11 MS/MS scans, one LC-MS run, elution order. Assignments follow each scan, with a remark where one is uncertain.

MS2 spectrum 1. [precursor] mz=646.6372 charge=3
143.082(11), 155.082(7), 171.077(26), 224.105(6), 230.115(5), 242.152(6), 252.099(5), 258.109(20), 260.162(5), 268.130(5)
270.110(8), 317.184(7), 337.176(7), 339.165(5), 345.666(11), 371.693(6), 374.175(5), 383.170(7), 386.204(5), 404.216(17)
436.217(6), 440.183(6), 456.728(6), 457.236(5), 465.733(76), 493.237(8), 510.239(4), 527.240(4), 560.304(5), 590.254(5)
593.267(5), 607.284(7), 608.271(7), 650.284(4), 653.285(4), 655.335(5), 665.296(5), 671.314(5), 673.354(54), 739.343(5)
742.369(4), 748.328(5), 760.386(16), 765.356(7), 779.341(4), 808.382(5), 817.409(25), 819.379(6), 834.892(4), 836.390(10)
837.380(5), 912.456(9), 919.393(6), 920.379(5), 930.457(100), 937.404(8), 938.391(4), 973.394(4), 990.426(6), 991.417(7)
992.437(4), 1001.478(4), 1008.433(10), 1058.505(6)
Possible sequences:
  DGPP[Oxidation]GPAGNTGAP[Oxidation]GSP[Oxidation]GVSGP[Oxidation]K [70%]
  none of these [30%]
Peak labels: 260.162 (y(2)), 317.184 (y(3)), 404.216 (y(4)), 560.304 (y(6)), 673.354 (y(7)), 337.176 (y(7) 2+), 760.386 (y(8)), 817.409 (y(9)), 930.457 (y(10)), 465.733 (y(10) 2+), 1001.478 (y(11)), 1058.505 (y(12)), 834.892 (y(19) 2+), 270.110 (b(3)), 440.183 (b(5)), 608.271 (b(7)), 665.296 (b(8)), 779.341 (b(9)), 937.404 (b(11)), 1008.433 (b(12)), 242.152 (y(2)-H2O), 386.204 (y(4)-H2O), 655.335 (y(7)-H2O), 742.369 (y(8)-H2O), 371.693 (y(8)-H2O 2+), 912.456 (y(10)-H2O), 456.728 (y(10)-H2O 2+), 252.099 (b(3)-H2O), 590.254 (b(7)-H2O), 919.393 (b(11)-H2O), 920.379 (b(11)-NH3), 990.426 (b(12)-H2O), 991.417 (b(12)-NH3), 143.082 (int. P[Oxidation]G-CO), 155.082 (int. GP), 171.077 (int. P[Oxidation]G), 230.115 (int. TGA), 258.109 (int. P[Oxidation]GS), 268.130 (int. GPP[Oxidation]), 339.165 (int. P[Oxidation]GPA)

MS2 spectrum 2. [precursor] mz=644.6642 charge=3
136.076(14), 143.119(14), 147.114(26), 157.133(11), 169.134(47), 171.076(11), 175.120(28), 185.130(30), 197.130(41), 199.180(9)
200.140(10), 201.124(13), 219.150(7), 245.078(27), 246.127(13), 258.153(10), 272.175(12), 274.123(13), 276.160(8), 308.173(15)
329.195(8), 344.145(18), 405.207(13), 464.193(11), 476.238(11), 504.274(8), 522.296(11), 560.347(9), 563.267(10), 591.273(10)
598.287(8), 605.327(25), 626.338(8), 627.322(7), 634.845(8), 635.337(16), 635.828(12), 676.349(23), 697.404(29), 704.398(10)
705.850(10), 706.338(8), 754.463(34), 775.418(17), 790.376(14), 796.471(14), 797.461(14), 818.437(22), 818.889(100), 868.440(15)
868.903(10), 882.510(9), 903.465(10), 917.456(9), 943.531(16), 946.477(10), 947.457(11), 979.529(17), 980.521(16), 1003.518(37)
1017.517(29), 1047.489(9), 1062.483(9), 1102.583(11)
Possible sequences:
  VPVPEDK[Methyl]YTAQVDAEEK [25%]
  VPVPED[Methyl]KYTAQVDAEEK [5%]
  none of these [70%]
Peak labels for the leading candidate: 147.114 (y(1)), 276.160 (y(2)), 405.207 (y(3)), 476.238 (y(4)), 591.273 (y(5)), 705.850 (y(12) 2+), 818.889 (y(14) 2+), 868.440 (y(15) 2+), 197.130 (b(2)), 522.296 (b(5)), 504.274 (b(5)-H2O), 169.134 (a(2)), 136.076 (imm. Y)

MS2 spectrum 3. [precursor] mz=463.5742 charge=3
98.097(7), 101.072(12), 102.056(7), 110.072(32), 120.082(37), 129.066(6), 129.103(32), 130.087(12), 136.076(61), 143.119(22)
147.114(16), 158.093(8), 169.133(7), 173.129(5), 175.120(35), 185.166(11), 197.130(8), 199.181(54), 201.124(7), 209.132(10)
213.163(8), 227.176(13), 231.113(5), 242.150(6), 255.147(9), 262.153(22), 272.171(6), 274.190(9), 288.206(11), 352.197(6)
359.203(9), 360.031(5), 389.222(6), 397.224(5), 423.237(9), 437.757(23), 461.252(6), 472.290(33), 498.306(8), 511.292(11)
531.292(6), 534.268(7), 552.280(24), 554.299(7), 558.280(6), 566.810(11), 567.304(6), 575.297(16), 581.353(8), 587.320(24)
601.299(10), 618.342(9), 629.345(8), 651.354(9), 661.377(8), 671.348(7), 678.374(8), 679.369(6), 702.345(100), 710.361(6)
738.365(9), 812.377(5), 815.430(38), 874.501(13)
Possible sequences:
  K[Methyl]GNFNYVEFTR [85%]
  none of these [15%]
Calculated monoisotopic mass: 1387.6884 Da | Order not fixed by the main ion series: K1-F4, F9-T10
Peak labels: 175.120 (y(1)), 423.237 (y(3)), 552.280 (y(4)), 651.354 (y(5)), 461.252 (b(4)), 575.297 (b(5)), 738.365 (b(6)), 158.093 (y(1)-NH3), 534.268 (y(4)-H2O), 710.361 (a(6)), 102.056 (imm. E), 120.082 (imm. F), 136.076 (imm. Y)

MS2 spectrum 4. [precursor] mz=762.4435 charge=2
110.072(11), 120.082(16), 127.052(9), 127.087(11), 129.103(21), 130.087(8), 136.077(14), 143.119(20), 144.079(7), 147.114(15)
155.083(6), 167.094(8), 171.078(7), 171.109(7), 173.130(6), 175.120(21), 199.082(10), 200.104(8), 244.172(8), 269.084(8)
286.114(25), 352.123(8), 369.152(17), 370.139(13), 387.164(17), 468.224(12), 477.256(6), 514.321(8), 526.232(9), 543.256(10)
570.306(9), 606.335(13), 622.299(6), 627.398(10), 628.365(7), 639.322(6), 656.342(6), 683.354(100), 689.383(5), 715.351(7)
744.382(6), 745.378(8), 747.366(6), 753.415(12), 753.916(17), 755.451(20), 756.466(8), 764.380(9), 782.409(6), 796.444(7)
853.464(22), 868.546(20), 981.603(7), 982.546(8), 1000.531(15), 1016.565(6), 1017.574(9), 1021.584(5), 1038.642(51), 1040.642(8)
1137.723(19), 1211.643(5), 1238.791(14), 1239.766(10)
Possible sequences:
  [Carbamidomethyl]-NNTVGLIQLNRPK [65%]
  none of these [35%]
Peak labels: 147.114 (y(1)), 244.172 (y(2)), 514.321 (y(4)), 627.398 (y(5)), 755.451 (y(6)), 868.546 (y(7)), 981.603 (y(8)), 1038.642 (y(9)), 1137.723 (y(10)), 286.114 (b(2)), 387.164 (b(3)), 543.256 (b(5)), 656.342 (b(6)), 689.383 (b(12) 2+), 129.103 (y(1)-H2O), 130.087 (y(1)-NH3), 269.084 (b(2)-NH3), 369.152 (b(3)-H2O), 370.139 (b(3)-NH3), 468.224 (b(4)-H2O), 526.232 (b(5)-NH3), 639.322 (b(6)-NH3), 144.079 (a(1)), 753.916 (prec-NH3 2+)

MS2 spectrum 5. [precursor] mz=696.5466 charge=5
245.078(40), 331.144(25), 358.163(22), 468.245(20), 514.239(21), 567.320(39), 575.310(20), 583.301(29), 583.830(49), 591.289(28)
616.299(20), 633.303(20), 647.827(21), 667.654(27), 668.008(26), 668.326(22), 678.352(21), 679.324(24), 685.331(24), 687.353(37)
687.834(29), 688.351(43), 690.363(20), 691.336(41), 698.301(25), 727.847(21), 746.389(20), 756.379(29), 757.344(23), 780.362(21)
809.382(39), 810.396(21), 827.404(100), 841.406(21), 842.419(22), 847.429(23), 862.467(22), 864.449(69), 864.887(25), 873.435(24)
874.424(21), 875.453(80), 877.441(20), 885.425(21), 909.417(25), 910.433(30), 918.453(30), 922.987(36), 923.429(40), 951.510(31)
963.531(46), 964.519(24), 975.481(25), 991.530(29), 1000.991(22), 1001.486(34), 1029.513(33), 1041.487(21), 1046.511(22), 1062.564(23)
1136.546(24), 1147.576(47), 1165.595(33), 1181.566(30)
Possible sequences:
  DELVK[Methyl]FEPGQSYAGVVQYSHSQM[Oxidation]QEHVSLR [30%]
  DELVKFE[Methyl]PGQSYAGVVQYSHSQM[Oxidation]QEHVSLR [10%]
  none of these [60%]
Peak labels for the leading candidate: 727.847 (y(12) 2+), 809.382 (y(13) 2+), 1000.991 (y(17) 2+), 667.654 (y(17) 3+), 691.336 (y(18) 3+), 245.078 (b(2)), 358.163 (b(3)), 875.453 (b(7)), 1029.513 (b(9)), 951.510 (y(8)-CH4SO), 864.887 (y(14)-NH3 2+), 1001.486 (y(17) 2+ isotope)

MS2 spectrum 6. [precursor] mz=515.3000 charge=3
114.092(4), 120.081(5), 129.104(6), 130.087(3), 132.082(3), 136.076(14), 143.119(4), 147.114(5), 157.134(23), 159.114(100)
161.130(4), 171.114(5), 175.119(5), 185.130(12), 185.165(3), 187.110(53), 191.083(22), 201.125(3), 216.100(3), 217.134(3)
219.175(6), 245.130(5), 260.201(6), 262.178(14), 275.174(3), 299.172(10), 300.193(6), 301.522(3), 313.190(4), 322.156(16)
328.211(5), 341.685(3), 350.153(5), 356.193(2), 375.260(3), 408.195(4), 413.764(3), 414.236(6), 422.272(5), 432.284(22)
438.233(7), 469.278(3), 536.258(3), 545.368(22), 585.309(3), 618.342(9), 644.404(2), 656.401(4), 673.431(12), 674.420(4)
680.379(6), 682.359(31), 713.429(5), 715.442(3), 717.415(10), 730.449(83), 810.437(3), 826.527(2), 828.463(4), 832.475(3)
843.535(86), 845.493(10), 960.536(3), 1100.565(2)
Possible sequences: none found

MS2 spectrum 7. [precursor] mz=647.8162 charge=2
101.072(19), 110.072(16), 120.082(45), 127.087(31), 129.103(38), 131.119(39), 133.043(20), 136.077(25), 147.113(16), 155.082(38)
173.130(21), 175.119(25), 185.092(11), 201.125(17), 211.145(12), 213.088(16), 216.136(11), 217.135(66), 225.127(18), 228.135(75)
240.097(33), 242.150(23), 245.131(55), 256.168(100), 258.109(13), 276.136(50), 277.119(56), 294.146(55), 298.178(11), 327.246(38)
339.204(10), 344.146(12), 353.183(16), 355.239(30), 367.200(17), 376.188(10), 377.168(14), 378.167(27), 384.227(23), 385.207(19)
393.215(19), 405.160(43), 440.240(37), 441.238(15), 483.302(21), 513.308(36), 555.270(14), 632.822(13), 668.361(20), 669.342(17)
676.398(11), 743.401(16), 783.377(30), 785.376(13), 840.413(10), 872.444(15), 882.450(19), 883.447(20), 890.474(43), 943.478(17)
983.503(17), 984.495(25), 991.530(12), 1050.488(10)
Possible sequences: unknown

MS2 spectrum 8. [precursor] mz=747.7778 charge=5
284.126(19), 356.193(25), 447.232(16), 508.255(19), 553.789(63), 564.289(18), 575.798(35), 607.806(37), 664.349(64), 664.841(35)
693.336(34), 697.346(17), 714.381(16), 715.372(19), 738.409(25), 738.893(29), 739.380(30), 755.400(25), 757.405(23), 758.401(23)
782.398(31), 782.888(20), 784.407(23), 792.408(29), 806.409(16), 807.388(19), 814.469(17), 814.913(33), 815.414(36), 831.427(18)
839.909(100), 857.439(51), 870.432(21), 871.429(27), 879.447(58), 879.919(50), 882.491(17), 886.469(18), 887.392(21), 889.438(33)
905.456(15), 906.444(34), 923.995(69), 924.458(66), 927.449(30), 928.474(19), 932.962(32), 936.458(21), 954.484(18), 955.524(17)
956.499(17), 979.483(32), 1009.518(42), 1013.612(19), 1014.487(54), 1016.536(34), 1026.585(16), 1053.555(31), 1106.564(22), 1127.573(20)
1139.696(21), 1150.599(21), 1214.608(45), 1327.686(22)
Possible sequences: no confident match

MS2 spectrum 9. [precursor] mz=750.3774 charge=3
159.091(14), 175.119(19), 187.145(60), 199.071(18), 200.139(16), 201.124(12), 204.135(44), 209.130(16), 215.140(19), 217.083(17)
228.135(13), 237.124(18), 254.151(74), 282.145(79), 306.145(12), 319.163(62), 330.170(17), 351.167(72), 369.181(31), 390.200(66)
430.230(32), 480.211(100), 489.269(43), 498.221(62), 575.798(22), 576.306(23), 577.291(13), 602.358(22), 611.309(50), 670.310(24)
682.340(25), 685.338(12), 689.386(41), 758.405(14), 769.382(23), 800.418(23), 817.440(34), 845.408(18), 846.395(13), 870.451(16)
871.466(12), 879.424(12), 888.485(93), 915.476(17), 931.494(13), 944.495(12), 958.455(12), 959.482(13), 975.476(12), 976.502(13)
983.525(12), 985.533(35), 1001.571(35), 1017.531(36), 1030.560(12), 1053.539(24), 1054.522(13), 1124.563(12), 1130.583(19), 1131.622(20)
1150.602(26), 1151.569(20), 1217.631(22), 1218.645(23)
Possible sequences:
  [Carbamidomethyl]-VPADTEVVC[Carbamidomethyl]APPTAYIDFAR [35%]
  none of these [65%]
Peak labels: 175.119 (y(1)), 1053.539 (y(9)), 1150.602 (y(10)), 575.798 (y(10) 2+), 611.309 (y(11) 2+), 254.151 (b(2)), 670.310 (b(6)), 769.382 (b(7)), 846.395 (y(15)-NH3 2+)

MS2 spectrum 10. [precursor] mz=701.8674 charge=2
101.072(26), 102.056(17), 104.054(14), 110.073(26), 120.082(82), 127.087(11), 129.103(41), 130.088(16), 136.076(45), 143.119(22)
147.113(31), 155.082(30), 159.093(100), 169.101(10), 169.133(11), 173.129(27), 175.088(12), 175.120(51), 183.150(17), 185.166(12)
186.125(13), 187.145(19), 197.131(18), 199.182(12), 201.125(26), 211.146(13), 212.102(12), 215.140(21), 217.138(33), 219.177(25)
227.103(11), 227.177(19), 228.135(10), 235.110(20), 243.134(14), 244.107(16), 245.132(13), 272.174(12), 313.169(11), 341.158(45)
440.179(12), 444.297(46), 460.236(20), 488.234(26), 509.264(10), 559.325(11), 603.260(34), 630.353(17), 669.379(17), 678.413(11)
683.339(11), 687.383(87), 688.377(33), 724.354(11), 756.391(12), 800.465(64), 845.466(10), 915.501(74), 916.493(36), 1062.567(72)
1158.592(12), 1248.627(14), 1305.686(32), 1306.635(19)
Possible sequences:
  PGWFDIGADGVIR [99%]
Calculated monoisotopic mass: 1401.7041 Da | Order not fixed by the main ion series: G10-I12
Peak labels: 175.120 (y(1)), 444.297 (y(4)), 559.325 (y(5)), 630.353 (y(6)), 687.383 (y(7)), 800.465 (y(8)), 915.501 (y(9)), 1062.567 (y(10)), 1248.627 (y(11)), 1305.686 (y(12)), 155.082 (b(2)), 341.158 (b(3)), 488.234 (b(4)), 603.260 (b(5)), 669.379 (y(7)-H2O), 127.087 (a(2)), 313.169 (a(3)), 460.236 (a(4)), 120.082 (imm. F), 159.093 (imm. W)

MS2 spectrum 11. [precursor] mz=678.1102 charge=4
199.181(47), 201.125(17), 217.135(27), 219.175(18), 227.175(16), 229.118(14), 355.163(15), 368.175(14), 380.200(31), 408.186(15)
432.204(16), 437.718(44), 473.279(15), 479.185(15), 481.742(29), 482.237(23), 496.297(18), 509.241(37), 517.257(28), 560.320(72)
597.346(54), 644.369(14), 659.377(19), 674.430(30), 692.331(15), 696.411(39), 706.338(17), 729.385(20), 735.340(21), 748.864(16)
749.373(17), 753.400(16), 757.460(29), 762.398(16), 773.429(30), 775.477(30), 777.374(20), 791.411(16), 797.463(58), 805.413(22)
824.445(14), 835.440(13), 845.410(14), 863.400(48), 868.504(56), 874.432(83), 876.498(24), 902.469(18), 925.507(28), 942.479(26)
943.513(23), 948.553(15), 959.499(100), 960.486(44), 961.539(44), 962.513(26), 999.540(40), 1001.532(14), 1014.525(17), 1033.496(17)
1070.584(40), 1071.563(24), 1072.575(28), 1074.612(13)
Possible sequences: no reliable match

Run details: Sample source (organism): Homo sapiens. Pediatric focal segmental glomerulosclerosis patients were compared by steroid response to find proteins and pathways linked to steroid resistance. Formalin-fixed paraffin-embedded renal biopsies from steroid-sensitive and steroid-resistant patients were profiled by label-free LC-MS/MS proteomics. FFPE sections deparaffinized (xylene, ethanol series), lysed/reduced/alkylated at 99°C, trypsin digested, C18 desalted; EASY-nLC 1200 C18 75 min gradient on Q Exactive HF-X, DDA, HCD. Sample details: material: kidney biopsy, formalin-fixed paraffin-embedded; clinical group: focal segmental glomerulosclerosis (children). Proteins were proteolysed with trypsin. The method of fragmentation was HCD.